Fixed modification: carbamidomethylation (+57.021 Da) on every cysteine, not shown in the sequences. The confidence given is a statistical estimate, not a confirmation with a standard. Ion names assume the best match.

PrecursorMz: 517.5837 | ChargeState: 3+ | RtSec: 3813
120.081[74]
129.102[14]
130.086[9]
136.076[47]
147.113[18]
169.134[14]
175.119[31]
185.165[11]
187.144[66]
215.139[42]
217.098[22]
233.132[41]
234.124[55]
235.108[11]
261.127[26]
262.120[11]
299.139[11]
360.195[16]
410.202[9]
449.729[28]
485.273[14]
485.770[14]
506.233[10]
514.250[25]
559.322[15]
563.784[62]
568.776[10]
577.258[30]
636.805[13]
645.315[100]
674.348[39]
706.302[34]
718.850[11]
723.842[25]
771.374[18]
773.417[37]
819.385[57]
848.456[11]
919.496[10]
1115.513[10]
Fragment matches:
m/z 120.081: imm. F
m/z 136.076: imm. Y
m/z 175.119: y1
m/z 234.124: a2
m/z 262.120: b2
m/z 449.729: y7 2+
m/z 514.250: y8 2+
m/z 563.784: y9 2+
m/z 636.805: y10-NH3 2+
m/z 645.315: y10 2+
m/z 718.850: y11 2+
Proposed sequence: NFYVEHESVRDR - 0.99
PTMs: none; Formula: C67H99N21O22; Precursor mass error: +1.2 ppm; Matched intensity: 41%; Bond coverage: 6 of 11; Organism: Saccharomyces cerevisiae; Residues whose order the peaks leave open: H6-D11

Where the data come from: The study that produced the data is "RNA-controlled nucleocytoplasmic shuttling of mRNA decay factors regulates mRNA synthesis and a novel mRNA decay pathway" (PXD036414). The biological material was derived from Saccharomyces cerevisiae. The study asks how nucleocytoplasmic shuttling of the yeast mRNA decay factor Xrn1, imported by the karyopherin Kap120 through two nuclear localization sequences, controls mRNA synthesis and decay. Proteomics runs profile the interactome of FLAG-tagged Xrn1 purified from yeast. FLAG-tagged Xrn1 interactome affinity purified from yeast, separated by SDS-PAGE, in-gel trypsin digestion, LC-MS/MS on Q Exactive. Experimental condition: treatment: anti-FLAG pull-down (bait Xrn1-FLAG); extract: SDS-PAGE in-gel tryptic digest. Digestion protease: trypsin. Setup: Q Exactive, HCD.